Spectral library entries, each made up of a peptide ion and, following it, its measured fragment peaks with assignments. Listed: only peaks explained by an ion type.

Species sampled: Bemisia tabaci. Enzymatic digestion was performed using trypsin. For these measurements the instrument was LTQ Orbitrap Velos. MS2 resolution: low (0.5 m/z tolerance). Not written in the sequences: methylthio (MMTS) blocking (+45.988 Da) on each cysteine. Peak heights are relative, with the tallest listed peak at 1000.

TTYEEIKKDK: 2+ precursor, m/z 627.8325
518.00[160] "y4+ or y8-H2O++", 526.95[147] "y8++", 618.94[1000] "prec-H2O++", 737.42[34] "b6+", 760.54[64] "y6+", 889.48[82] "y7+", 993.46[45] "b8+", 1052.44[76] "y8+", 1053.49[37] "y8+ M+1", 1108.36[78] "b9+",
1109.44[43] "b9+ M+1"
Certainty: 99%